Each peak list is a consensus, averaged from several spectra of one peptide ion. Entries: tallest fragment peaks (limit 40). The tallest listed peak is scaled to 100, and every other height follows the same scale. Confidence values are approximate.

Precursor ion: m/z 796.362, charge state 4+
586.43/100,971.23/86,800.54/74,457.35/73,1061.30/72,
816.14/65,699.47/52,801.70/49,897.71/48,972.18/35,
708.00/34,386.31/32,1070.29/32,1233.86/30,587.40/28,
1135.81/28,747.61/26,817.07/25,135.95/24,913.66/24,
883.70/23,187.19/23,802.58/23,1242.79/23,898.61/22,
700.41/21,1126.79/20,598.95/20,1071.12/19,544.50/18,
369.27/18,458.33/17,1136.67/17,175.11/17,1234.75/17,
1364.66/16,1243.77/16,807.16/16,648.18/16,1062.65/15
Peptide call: EFC[+57.0215]RPHC[+57.0215]YVDEHYFPTMLTIEAPNR
How sure: 0.99
Intensity explained: 78% | Backbone bonds with an ion: 13 of 24 | Order taken from the database: E1-D10, P15-T16, P23-N24
Fragment annotation: 175.11 is y1 | 369.27 is y3-NH3 | 386.31 is y3 | 457.35 is y4 | 458.33 is y4 13C | 544.50 is b12 3+ | 586.43 is y5 | 587.40 is y5 13C | 598.95 is b13 3+ | 699.47 is y6 | 700.41 is y6 13C | 747.61 is b11 2+ | 800.54 is y7 | 801.70 is y7 13C | 807.16 is b12-H2O 2+ | 816.14 is b12 2+ | 897.71 is b13 2+ | 913.66 is y8 | 971.23 is b14 2+ | 1061.30 is b16-H2O 2+ | 1070.29 is b16 2+ | 1126.79 is b17-H2O 2+ | 1135.81 is b17 2+ | 1233.86 is b19-H2O 2+ | 1242.79 is y11 | 1243.77 is y11 13C | 1364.66 is b10

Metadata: Biological source: Zea mays. Fragmentation was done with HCD. Expect fragment mass errors of up to 0.5 m/z.